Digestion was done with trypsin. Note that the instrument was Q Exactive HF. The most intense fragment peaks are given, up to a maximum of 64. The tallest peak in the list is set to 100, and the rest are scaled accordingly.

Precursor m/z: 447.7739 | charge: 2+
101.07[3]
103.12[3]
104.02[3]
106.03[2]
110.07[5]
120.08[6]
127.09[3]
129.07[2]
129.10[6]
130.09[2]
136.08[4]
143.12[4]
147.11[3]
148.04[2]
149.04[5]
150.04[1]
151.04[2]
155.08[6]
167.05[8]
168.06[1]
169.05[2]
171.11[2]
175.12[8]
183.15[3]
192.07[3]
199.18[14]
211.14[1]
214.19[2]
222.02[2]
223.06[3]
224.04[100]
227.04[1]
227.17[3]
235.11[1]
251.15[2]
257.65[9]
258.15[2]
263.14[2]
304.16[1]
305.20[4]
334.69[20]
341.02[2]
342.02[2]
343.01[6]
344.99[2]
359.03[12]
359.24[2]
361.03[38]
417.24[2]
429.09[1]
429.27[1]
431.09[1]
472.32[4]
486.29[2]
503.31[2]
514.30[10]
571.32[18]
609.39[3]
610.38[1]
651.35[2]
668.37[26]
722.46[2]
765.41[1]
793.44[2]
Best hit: LLPGPIER
Reliability: 99%
Modifications: none; Molecular formula: C41H71N11O11; Explained intensity: 28%; Cleavages seen: 6 of 7; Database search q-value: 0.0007; Neutral mass: 893.533 Da
Fragment assignments: 175.12 y1 +R | 304.16 y2 +E | 417.24 y3 +I | 514.30 y4 +P | 257.65 y4++ | 571.32 y5 +G | 668.37 y6 +P | 334.69 y6++ | 227.17 b2 +LL | 651.35 y6-NH3 | 199.18 a2
Probably co-isolated: AVLHIALR (2+), giving 171.11 b2 | 359.24 y3 | 472.32 y4 | 609.39 y5 | 722.46 y6